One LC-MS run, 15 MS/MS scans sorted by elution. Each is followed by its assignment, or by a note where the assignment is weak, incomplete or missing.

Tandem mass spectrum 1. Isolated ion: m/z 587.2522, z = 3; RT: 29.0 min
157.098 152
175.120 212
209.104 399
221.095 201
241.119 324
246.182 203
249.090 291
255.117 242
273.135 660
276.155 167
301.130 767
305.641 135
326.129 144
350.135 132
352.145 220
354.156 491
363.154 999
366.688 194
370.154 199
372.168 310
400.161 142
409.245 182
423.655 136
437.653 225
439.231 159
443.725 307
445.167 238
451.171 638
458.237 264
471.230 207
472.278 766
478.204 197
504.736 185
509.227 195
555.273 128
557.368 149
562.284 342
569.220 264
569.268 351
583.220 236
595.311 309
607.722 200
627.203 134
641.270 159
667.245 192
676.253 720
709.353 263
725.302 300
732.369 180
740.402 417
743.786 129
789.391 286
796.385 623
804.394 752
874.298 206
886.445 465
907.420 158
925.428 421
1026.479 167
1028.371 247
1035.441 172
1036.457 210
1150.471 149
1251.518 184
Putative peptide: HYAHTDC[+45.9877]PGHADYVK
Certainty: highly likely, 90%
Taxon: Danio rerio; Measured neutral mass: 1758.735 Da
Marked peaks: 209.104 is internal AH, 246.182 is y2, 255.117 is b4^2, 273.135 is a2, 301.130 is b2, 305.641 is b5^2, 350.135 is internal ADY, 354.156 is b3-18, 363.154 is b6^2, 366.688 is y6^2, 372.168 is b3, 409.245 is y3, 437.653 is b7^2, 443.725 is y8^2, 478.204 is internal PGHAD, 509.227 is b4, 583.220 is b10^2, 595.311 is y5, 641.270 is internal PGHADY, 667.245 is b12-18^2, 676.253 is b12^2, 725.302 is b6, 732.369 is y6, 789.391 is y7, 874.298 is b7, 886.445 is y8, 1028.371 is b9, 1035.441 is y9, 1150.471 is y10, 1251.518 is y11
Another precursor seems to contribute: M(+15.99)TESFTDQAK [z=2] - 249.090 is b2, 562.284 is y5, 709.353 is y6, 796.385 is y7, 925.428 is y8, 1026.479 is y9

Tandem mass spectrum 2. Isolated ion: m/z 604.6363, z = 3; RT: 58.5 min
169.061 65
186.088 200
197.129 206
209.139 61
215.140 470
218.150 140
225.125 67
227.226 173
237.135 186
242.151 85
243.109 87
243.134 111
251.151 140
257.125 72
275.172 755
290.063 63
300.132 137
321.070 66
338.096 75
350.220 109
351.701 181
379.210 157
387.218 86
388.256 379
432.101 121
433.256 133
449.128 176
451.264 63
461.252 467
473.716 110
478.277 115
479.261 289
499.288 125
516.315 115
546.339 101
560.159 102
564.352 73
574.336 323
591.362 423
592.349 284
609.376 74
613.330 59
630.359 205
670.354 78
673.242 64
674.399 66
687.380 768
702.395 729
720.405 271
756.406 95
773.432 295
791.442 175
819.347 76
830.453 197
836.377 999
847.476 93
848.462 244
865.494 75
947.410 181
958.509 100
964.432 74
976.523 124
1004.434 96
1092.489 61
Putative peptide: EIVHLQAGQC[+45.9877]GNQIGAK
Certainty: about even, 45%
Other candidates: EIVHIQAGQC[+45.9877]GNQIGAK (about even, 45%)
Measured neutral mass: 1810.887 Da
Marked peaks (best match): 186.088 is internal GQ, 209.139 is internal VH-28, 215.140 is a2, 218.150 is y2, 225.125 is b2-18, 237.135 is internal VH, 242.151 is internal LQ, 243.109 is internal NQ, 243.134 is b2, 251.151 is internal HL, 257.125 is internal QAG, 275.172 is y3, 300.132 is internal GNQ, 321.070 is internal C[+45.9877]GN, 350.220 is internal IVH, 351.701 is b6-18^2, 379.210 is internal HLQ, 387.218 is b7-18^2, 388.256 is y4, 449.128 is internal QC[+45.9877]GN, 451.264 is a4, 461.252 is b4-18, 478.277 is internal VHLQ, 479.261 is b4, 499.288 is y5-17, 516.315 is y5, 564.352 is a5, 574.336 is b5-18, 592.349 is b5, 613.330 is y6-17, 630.359 is y6, 670.354 is y7-17, 687.380 is y7, 702.395 is b6-18, 720.405 is b6, 773.432 is b7-18, 791.442 is b7, 819.347 is y8-17, 830.453 is b8-18, 836.377 is y8, 848.462 is b8, 947.410 is y9-17, 958.509 is b9-18, 964.432 is y9, 976.523 is b9, 1004.434 is y10-17, 1092.489 is y11

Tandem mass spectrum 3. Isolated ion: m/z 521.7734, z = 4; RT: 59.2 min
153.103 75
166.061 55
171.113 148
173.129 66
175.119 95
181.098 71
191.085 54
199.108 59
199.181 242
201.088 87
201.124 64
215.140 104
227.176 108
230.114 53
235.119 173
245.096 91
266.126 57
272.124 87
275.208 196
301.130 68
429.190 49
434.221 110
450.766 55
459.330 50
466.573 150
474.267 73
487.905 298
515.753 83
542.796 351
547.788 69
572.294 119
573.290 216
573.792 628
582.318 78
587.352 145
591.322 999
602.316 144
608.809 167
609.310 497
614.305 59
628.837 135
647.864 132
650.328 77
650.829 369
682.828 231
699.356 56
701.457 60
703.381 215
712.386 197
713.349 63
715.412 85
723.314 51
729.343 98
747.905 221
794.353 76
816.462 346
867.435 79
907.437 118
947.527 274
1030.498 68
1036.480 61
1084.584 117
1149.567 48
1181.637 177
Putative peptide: VTEGLNDVILYHQPDDKK
Certainty: highly likely, 90%
Theoretical neutral mass: 2083.0586 Da; Taxon: Danio rerio; Measured neutral mass: 2083.064 Da
Marked peaks: 173.129 is a2, 201.124 is b2, 275.208 is y2, 434.221 is y7^2, 515.753 is y8^2, 572.294 is y9^2, 602.316 is y5, 628.837 is y10^2, 713.349 is y6-17, 729.343 is b7, 867.435 is y7, 1030.498 is y8
Another precursor seems to contribute: AAELPHMDIEALKK [z=3] - 272.124 is b3, 459.330 is y4, 701.457 is y6, 947.527 is y8, 1084.584 is y9, 1181.637 is y10

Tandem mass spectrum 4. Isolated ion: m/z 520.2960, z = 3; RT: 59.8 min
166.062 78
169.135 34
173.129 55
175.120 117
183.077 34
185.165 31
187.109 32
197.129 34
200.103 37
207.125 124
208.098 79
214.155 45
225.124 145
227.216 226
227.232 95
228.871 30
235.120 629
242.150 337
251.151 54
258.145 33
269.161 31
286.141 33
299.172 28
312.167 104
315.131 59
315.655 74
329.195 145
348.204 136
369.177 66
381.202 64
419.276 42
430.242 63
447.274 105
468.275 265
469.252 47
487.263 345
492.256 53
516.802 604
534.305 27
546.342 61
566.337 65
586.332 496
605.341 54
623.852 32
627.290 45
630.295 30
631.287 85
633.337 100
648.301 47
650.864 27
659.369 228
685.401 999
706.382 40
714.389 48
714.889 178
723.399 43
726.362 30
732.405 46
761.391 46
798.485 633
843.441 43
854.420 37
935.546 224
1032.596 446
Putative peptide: LQADVPHIVVGTPGR
Certainty: almost certain, 99%
Theoretical neutral mass: 1557.8627 Da; Taxon: Danio rerio; Measured neutral mass: 1557.866 Da
Marked peaks: 169.135 is internal VP-28, 175.120 is y1, 197.129 is internal VP, 200.103 is internal QA, 207.125 is internal PH-28, 214.155 is a2, 225.124 is b2-17, 235.120 is internal PH, 242.150 is b2, 251.151 is internal HI, 258.145 is internal VGT, 286.141 is internal ADV, 312.167 is y3-17, 315.131 is internal QAD, 329.195 is y3, 348.204 is internal PHI, 381.202 is b7^2, 430.242 is y4, 447.274 is internal VPHI, 468.275 is y9^2, 469.252 is y5-18, 487.263 is y5, 516.802 is y10^2, 546.342 is internal PHIVV, 566.337 is y11^2, 586.332 is y6, 623.852 is y12^2, 659.369 is y13^2, 685.401 is y7, 714.389 is y14-18^2, 714.889 is y14-17^2, 723.399 is y14^2, 761.391 is b7, 798.485 is y8, 935.546 is y9, 1032.596 is y10

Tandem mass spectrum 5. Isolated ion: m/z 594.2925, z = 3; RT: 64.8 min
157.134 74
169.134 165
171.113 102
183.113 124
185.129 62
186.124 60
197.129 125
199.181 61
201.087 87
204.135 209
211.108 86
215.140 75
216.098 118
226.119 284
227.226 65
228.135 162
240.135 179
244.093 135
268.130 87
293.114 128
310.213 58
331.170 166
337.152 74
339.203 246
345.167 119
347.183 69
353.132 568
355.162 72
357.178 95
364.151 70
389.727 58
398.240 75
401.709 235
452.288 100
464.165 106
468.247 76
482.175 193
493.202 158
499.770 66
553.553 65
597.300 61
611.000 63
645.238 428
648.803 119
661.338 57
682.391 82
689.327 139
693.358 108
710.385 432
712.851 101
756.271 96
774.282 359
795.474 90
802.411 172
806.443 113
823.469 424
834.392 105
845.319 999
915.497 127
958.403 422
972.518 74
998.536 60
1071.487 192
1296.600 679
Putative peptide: INEKPQIIAEYEC[+45.9877]GK
Certainty: highly likely, 90%
Taxon: Danio rerio; Measured neutral mass: 1779.856 Da
Marked peaks: 157.134 is internal IA-28, 185.129 is internal IA, 186.124 is y2-18, 201.087 is internal AE, 204.135 is y2, 211.108 is b2-17, 216.098 is internal NE-28, 226.119 is internal PQ, 228.135 is b2, 244.093 is internal NE, 293.114 is internal EY, 339.203 is internal PQI, 347.183 is b6-17^2, 353.132 is y3, 357.178 is b3, 364.151 is internal AEY, 452.288 is internal PQII, 464.165 is y4-18, 468.247 is b4-17, 482.175 is y4, 645.238 is y5, 648.803 is y11^2, 682.391 is a6, 693.358 is b6-17, 710.385 is b6, 712.851 is y12^2, 756.271 is y6-18, 774.282 is y6, 795.474 is a7, 806.443 is b7-17, 823.469 is b7, 834.392 is y14^2, 845.319 is y7, 958.403 is y8, 1071.487 is y9, 1296.600 is y11

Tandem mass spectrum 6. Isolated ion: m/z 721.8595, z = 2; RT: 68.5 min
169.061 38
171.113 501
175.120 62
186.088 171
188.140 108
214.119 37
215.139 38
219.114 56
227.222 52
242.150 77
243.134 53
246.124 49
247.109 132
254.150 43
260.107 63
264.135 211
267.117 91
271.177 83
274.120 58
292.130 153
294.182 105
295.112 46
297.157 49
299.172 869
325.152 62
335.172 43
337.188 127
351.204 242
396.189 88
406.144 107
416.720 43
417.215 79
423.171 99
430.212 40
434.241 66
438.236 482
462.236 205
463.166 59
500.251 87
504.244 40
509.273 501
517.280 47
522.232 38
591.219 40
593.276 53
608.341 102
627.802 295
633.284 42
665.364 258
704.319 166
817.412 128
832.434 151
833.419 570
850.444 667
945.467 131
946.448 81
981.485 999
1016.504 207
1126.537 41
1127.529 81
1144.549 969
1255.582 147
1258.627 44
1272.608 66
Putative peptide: GLQYMQGGVASGFK
Certainty: almost certain, 99%
Theoretical neutral mass: 1441.7024 Da; Taxon: Danio rerio; Measured neutral mass: 1441.704 Da
Marked peaks: 171.113 is b2, 186.088 is internal QG, 214.119 is internal GGV, 242.150 is internal LQ, 260.107 is internal MQ, 264.135 is internal QY-28, 267.117 is internal YM-28, 271.177 is a3, 292.130 is internal QY, 294.182 is y2, 295.112 is internal YM, 299.172 is b3, 351.204 is y3, 416.720 is y9-18^2, 417.215 is y9-17^2, 423.171 is internal QYM, 434.241 is a4, 438.236 is y4, 462.236 is b4, 509.273 is y5, 593.276 is b5, 608.341 is y6, 627.802 is y12-18^2, 665.364 is y7, 832.434 is y9-18, 833.419 is y9-17, 850.444 is y9, 981.485 is y10, 1126.537 is y11-18, 1127.529 is y11-17, 1144.549 is y11, 1255.582 is y12-17, 1272.608 is y12

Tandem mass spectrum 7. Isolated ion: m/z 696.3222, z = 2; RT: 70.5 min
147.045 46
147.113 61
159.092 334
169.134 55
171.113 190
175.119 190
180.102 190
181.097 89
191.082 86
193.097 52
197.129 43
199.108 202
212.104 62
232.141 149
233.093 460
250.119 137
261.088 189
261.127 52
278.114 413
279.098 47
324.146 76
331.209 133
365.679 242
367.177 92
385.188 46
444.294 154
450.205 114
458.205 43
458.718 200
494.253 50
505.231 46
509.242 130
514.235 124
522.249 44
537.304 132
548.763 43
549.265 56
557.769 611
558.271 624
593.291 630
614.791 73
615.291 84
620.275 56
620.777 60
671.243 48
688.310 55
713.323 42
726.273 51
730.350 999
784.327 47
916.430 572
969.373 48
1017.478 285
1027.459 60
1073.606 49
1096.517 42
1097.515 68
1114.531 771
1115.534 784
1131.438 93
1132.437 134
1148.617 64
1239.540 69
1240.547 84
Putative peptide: YNPTWHC[+45.9877]IVGR
Certainty: highly likely, 90%
Measured neutral mass: 1390.630 Da
Marked peaks: 159.092 is immonium W, 171.113 is internal PT-28, 175.119 is y1, 181.097 is internal PT-18, 199.108 is internal PT, 212.104 is internal NP, 232.141 is y2, 250.119 is a2, 261.088 is b2-17, 278.114 is b2, 324.146 is internal WH, 331.209 is y3, 365.679 is y6^2, 367.177 is internal PTW-18, 385.188 is internal PTW, 444.294 is y4, 450.205 is y7-17^2, 458.205 is b4-18, 458.718 is y7^2, 509.242 is y8^2, 522.249 is internal PTWH, 548.763 is y9-18^2, 549.265 is y9-18^2 M+1, 557.769 is y9^2, 558.271 is y9^2 M+1, 593.291 is y5, 614.791 is y10^2, 615.291 is y10^2 M+1, 671.243 is internal PTWHC[+45.9877], 713.323 is y6-17, 730.350 is y6, 784.327 is internal PTWHC[+45.9877]I, 916.430 is y7, 1017.478 is y8, 1096.517 is y9-18, 1114.531 is y9, 1115.534 is y9 M+1

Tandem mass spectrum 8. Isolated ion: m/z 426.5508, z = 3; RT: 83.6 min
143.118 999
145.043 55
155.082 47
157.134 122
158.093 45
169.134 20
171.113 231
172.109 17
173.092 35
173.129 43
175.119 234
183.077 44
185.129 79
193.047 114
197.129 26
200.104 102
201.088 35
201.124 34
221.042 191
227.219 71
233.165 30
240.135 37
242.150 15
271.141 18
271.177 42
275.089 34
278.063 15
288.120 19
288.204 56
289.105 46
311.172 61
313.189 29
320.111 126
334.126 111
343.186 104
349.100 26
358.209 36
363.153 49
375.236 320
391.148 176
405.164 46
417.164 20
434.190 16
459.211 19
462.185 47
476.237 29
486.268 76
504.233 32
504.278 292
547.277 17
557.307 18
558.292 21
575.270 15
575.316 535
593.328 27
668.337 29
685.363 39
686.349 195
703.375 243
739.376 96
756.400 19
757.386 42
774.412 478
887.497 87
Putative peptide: GLC[+45.9877]AIAQAESLR
Certainty: highly likely, 90%
Taxon: Danio rerio; Measured neutral mass: 1276.631 Da
Marked peaks: 143.118 is a2, 157.134 is internal AI-28, 158.093 is y1-17, 171.113 is b2, 172.109 is internal AQ-28, 173.092 is internal AE-28, 173.129 is internal SL-28, 175.119 is y1, 183.077 is internal AE-18, 185.129 is internal AI, 193.047 is internal C[+45.9877]A-28, 200.104 is internal AQ, 201.088 is internal AE, 201.124 is internal SL, 221.042 is internal C[+45.9877]A, 271.141 is internal AQA, 271.177 is y2-17, 288.120 is internal AES, 288.204 is y2, 313.189 is internal IAQ, 320.111 is b3, 334.126 is internal LC[+45.9877]A, 343.186 is y6-18^2, 358.209 is y3-17, 363.153 is a4, 375.236 is y3, 391.148 is b4, 405.164 is internal C[+45.9877]AIA, 476.237 is a5, 486.268 is y4-18, 504.233 is b5, 504.278 is y4, 547.277 is a6, 557.307 is y5-18, 558.292 is y5-17, 575.270 is b6, 575.316 is y5, 685.363 is y6-18, 686.349 is y6-17, 703.375 is y6, 756.400 is y7-18, 757.386 is y7-17, 774.412 is y7, 887.497 is y8

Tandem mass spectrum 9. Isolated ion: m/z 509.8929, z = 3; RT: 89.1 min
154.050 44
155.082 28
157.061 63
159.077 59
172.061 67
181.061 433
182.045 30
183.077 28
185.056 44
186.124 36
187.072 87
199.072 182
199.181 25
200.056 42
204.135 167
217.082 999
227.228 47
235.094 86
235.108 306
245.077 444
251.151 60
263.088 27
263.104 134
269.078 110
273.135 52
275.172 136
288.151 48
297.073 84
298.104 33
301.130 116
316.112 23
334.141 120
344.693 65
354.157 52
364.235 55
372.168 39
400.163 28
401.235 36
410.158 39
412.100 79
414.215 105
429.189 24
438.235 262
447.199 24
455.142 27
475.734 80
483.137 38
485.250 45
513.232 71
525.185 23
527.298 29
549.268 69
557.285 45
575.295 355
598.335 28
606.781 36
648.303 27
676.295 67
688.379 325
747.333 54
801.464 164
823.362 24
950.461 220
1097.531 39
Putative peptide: DEADFC[+45.9877]IIHYAGK
Certainty: highly likely, 90%
Taxon: Danio rerio; Measured neutral mass: 1526.657 Da
Marked peaks: 159.077 is internal AD-28, 186.124 is y2-18, 187.072 is internal AD, 204.135 is y2, 217.082 is a2, 235.094 is internal C[+45.9877]I-28, 235.108 is internal YA, 245.077 is b2, 251.151 is internal IH, 263.088 is internal C[+45.9877]I, 263.104 is internal DF, 269.078 is internal FC[+45.9877]-28, 273.135 is internal HY-28, 275.172 is y3, 288.151 is y5^2, 297.073 is internal FC[+45.9877], 298.104 is b3-18, 301.130 is internal HY, 316.112 is b3, 334.141 is internal ADF, 344.693 is y6^2, 364.235 is internal IIH, 372.168 is internal HYA, 401.235 is y7^2, 410.158 is internal FC[+45.9877]I, 412.100 is internal DFC[+45.9877], 414.215 is internal IHY, 429.189 is internal HYAG, 438.235 is y4, 475.734 is y8^2, 483.137 is internal ADFC[+45.9877], 485.250 is internal IHYA, 513.232 is internal C[+45.9877]IIH, 525.185 is internal DFC[+45.9877]I, 527.298 is internal IIHY, 549.268 is y9^2, 575.295 is y5, 606.781 is y10^2, 688.379 is y6, 801.464 is y7, 950.461 is y8, 1097.531 is y9

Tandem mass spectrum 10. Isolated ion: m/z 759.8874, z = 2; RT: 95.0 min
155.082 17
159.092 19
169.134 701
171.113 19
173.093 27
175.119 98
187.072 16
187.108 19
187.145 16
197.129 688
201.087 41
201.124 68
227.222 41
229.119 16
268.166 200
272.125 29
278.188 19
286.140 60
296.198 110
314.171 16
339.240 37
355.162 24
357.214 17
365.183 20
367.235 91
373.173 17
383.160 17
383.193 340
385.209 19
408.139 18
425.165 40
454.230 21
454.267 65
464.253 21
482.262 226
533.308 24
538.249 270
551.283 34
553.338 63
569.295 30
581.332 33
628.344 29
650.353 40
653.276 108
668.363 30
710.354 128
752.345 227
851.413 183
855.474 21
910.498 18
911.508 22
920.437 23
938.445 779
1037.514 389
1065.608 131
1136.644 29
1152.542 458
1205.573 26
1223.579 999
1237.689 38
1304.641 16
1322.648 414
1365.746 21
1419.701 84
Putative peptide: VPVADVSVVDLTC[+45.9877]R
Certainty: highly likely, 90%
Taxon: Danio rerio; Measured neutral mass: 1517.760 Da
Marked peaks: 169.134 is a2, 171.113 is internal VA, 175.119 is y1, 187.072 is internal AD, 187.108 is internal VS, 197.129 is b2, 201.124 is internal DL-28, 229.119 is internal DL, 268.166 is internal PVA, 278.188 is b3-18, 286.140 is internal VAD, 296.198 is b3, 314.171 is internal VVD, 339.240 is a4, 367.235 is b4, 373.173 is internal ADVS, 383.193 is internal PVAD, 385.209 is internal VADV, 408.139 is y3-17, 425.165 is y3, 454.267 is a5, 464.253 is b5-18, 482.262 is b5, 538.249 is y4, 553.338 is a6, 569.295 is internal PVADVS, 581.332 is b6, 650.353 is b7-18, 653.276 is y5, 668.363 is b7, 710.354 is y13^2, 752.345 is y6, 851.413 is y7, 920.437 is y8-18, 938.445 is y8, 1037.514 is y9, 1152.542 is y10, 1205.573 is y11-18, 1223.579 is y11, 1304.641 is y12-18, 1322.648 is y12, 1419.701 is y13
Another precursor seems to contribute: EAAEAIEAEGATAPLTELLHSR [z=3] - 201.087 is b2, 272.125 is b3, 855.474 is y7, 1065.608 is y9, 1136.644 is y10, 1237.689 is y11, 1365.746 is y13

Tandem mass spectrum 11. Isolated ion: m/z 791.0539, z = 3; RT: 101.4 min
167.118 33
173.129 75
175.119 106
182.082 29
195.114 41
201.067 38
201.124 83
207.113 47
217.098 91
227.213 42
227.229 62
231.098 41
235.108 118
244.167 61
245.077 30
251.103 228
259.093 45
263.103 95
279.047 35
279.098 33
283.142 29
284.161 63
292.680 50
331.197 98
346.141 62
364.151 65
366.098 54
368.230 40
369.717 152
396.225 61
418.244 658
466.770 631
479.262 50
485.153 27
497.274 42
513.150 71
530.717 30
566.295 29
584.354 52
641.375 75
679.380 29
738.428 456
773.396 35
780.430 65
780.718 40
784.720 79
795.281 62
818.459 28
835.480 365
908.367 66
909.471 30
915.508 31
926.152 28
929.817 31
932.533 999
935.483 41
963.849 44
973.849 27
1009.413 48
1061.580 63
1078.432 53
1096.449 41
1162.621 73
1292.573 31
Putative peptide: FSC[+45.9877]EPAGGLTSLTEPPPGPGVGVR
Certainty: highly likely, 90%
Taxon: Danio rerio; Measured neutral mass: 2370.140 Da
Marked peaks: 167.118 is internal PP-28, 173.129 is internal SL-28, 175.119 is y1, 195.114 is internal PP, 201.124 is internal SL, 207.113 is a2, 217.098 is b2-18, 231.098 is internal TE, 235.108 is b2, 279.047 is internal C[+45.9877]E, 283.142 is internal PAGG, 292.680 is y6^2, 366.098 is b3-18, 369.717 is y8^2, 396.225 is internal PAGGL, 418.244 is y9^2, 466.770 is y10^2, 485.153 is a4, 497.274 is internal PAGGLT, 513.150 is b4, 584.354 is y6, 641.375 is y7, 738.428 is y8, 780.430 is y16-17^2, 795.281 is b8, 818.459 is y9-17, 835.480 is y9, 908.367 is b9, 915.508 is y10-17, 932.533 is y10, 1009.413 is b10, 1061.580 is y11, 1078.432 is b11-18, 1096.449 is b11, 1162.621 is y12, 1292.573 is b13-18

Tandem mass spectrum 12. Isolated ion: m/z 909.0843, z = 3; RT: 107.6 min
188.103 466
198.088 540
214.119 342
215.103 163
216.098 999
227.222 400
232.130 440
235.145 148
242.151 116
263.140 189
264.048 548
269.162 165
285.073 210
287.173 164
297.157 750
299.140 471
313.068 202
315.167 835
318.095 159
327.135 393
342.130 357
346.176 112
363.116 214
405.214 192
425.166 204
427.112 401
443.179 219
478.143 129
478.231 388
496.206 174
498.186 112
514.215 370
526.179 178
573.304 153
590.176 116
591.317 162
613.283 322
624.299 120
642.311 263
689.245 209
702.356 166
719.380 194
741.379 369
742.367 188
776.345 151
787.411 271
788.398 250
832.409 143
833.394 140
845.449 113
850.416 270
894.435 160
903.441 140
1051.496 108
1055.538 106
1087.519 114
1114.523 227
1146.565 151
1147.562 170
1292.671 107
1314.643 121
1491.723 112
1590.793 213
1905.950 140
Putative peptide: AYHEQLSVADITNAC[+45.9877]FEPANQMVK
Certainty: about even, 60%
Measured neutral mass: 2724.231 Da
Marked peaks: 787.411 is y7, 1114.523 is b10

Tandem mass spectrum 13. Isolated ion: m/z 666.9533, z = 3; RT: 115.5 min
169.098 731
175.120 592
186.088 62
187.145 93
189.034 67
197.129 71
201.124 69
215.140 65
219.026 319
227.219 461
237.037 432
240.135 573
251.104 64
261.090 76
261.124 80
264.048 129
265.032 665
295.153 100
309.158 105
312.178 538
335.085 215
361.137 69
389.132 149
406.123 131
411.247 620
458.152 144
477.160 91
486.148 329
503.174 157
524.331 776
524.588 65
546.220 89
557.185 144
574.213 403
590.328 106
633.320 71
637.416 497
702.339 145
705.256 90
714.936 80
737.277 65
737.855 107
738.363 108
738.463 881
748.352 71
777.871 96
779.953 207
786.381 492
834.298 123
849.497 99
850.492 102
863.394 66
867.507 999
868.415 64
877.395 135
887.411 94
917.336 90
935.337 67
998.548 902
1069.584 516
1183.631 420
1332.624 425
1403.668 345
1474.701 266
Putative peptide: C[+45.9877]DYPAAC[+45.9877]NAMETLLVHR
Certainty: highly likely, 90%
Taxon: Danio rerio; Measured neutral mass: 1997.838 Da
Marked peaks: 169.098 is internal PA, 175.120 is y1, 186.088 is internal NA, 187.145 is internal TL-28, 197.129 is internal TL-18, 215.140 is internal TL, 237.037 is a2, 240.135 is internal PAA, 261.090 is internal ME, 261.124 is internal YP, 264.048 is internal C[+45.9877]N, 265.032 is b2, 295.153 is y2-17, 312.178 is y2, 335.085 is internal AC[+45.9877]N, 389.132 is internal PAAC[+45.9877], 406.123 is internal AAC[+45.9877]N, 411.247 is y3, 503.174 is internal PAAC[+45.9877]N, 524.331 is y4, 524.588 is y14^3, 574.213 is internal PAAC[+45.9877]NA, 637.416 is y5, 702.339 is y12^2, 737.855 is y13^2, 738.363 is y13^2 M+1, 738.463 is y6, 777.871 is y14-17^2, 786.381 is y14^2, 849.497 is y7-18, 867.507 is y7, 998.548 is y8, 1069.584 is y9, 1183.631 is y10, 1332.624 is y11, 1403.668 is y12, 1474.701 is y13

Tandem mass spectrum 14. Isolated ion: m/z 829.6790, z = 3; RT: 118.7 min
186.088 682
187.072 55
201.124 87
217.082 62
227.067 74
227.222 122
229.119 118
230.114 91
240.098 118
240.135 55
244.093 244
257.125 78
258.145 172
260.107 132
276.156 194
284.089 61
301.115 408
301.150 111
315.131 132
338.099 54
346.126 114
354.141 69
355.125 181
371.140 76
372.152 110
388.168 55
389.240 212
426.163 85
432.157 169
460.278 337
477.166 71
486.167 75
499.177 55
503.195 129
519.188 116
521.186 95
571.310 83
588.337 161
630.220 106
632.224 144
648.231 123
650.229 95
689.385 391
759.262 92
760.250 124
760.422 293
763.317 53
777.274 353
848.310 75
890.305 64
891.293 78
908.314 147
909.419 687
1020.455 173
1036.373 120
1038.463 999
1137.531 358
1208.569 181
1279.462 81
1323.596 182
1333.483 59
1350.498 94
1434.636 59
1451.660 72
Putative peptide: NADMSEEMQQDAVEC[+45.9877]ATQALEK
Certainty: highly likely, 90%
Taxon: Danio rerio; Measured neutral mass: 2486.015 Da
Marked peaks: 186.088 is b2, 187.072 is internal AD, 201.124 is internal VE-28, 217.082 is internal SE, 229.119 is internal VE, 230.114 is internal TQ, 244.093 is internal QD, 257.125 is internal QQ, 258.145 is y2-18, 260.107 is internal MQ, 276.156 is y2, 284.089 is b3-17, 301.115 is b3, 301.150 is internal ATQ, 315.131 is internal QDA, 346.126 is internal SEE, 372.152 is internal QQD, 388.168 is internal MQQ, 389.240 is y3, 432.157 is b4, 460.278 is y4, 477.166 is internal MSEE, 503.195 is internal MQQD, 519.188 is b5, 571.310 is y5-17, 588.337 is y5, 630.220 is b6-18, 648.231 is b6, 689.385 is y6, 759.262 is b7-18, 760.250 is b7-17, 760.422 is y7, 777.274 is b7, 890.305 is b8-18, 891.293 is b8-17, 908.314 is b8, 909.419 is y8, 1020.455 is y9-18, 1036.373 is b9, 1038.463 is y9, 1137.531 is y10, 1208.569 is y11, 1279.462 is b11, 1323.596 is y12, 1350.498 is b12, 1434.636 is y13-17, 1451.660 is y13

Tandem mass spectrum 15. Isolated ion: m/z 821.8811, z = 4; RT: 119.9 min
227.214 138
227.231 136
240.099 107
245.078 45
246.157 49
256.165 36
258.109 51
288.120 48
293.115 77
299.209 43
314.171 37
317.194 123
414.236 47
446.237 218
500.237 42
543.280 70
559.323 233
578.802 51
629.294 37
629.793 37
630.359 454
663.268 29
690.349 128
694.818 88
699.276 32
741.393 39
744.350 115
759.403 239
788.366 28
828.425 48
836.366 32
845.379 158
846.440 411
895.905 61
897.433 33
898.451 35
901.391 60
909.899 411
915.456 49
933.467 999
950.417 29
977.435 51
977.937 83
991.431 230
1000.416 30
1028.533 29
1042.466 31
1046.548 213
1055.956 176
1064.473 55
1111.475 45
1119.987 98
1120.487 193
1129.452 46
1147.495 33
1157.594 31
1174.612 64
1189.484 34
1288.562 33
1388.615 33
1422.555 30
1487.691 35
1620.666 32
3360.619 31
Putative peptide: AKVDEFPLC[+45.9877]AHMVSDEYEQLSSEALEAAR
Certainty: highly likely, 90%
Taxon: Danio rerio; Measured neutral mass: 3283.495 Da
Marked peaks: 240.099 is internal EQ-18, 245.078 is internal DE, 246.157 is y2, 258.109 is internal EQ, 288.120 is internal SEA, 293.115 is internal EY, 299.209 is b3, 314.171 is internal EAL, 317.194 is y3, 414.236 is b4, 446.237 is y4, 543.280 is b5, 559.323 is y5, 578.802 is y11-18^2, 629.294 is b11^2, 629.793 is b11^2 M+1, 630.359 is y6, 690.349 is b6, 694.818 is b12^2, 699.276 is internal PLC[+45.9877]AHM, 741.393 is y7-18, 744.350 is b13^2, 759.403 is y7, 828.425 is y8-18, 836.366 is b15-18^2, 845.379 is b15^2, 846.440 is y8, 901.391 is b16-17^2, 909.899 is b16^2, 915.456 is y9-18, 933.467 is y9, 991.431 is b17^2, 1028.533 is y10-18, 1046.548 is y10, 1055.956 is b18^2, 1111.475 is b19-17^2, 1119.987 is b19^2, 1120.487 is b19^2 M+1, 1157.594 is y11-17, 1174.612 is y11, 1388.615 is b12, 1487.691 is b13

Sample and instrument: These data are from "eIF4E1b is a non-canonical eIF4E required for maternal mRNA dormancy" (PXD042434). The sample derives from Danio rerio. Anti-GFP agarose immunoprecipitation from oocyte or embryo lysates, on-bead tryptic digestion; nanoLC (PepMap C18, 120 min gradient) on Orbitrap Exploris 480 or Orbitrap Eclipse with FAIMS, data-dependent acquisition. The protease here was trypsin. Fragmentation used: HCD.